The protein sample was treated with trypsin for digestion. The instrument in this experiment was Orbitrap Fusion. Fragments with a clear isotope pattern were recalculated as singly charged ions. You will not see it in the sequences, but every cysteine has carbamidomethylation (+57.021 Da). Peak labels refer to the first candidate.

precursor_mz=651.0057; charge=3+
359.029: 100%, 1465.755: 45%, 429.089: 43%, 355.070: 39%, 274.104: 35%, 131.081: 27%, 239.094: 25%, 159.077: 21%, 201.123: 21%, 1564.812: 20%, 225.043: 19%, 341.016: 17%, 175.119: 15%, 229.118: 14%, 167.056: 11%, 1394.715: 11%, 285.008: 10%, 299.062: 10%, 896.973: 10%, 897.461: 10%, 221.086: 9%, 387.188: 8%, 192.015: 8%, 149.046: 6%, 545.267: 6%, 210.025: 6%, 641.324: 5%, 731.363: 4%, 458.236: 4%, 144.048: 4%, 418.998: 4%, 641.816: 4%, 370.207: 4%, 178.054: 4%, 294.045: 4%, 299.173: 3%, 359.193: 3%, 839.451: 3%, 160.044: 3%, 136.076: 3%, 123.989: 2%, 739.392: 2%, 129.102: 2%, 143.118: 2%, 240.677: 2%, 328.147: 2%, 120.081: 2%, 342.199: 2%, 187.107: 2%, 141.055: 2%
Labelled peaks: 120.081 is imm. F, 131.081 is a2, 159.077 is b2, 175.119 is y1, 274.104 is b3, 299.173 is int. ALN, 359.193 is a4, 370.207 is y6++, 387.188 is b4, 641.324 is y11++, 739.392 is y6, 839.451 is y15++, 896.973 is y16++, 1394.715 is y12, 1465.755 is y13, 1564.812 is y14
ID: SADLVALNAVEEGGFFRR (high, 90%)
PTMs: none; Theoretical neutral mass: 1949.9959 Da; Error: -0.3 ppm; Backbone bonds with an ion: 8 of 17; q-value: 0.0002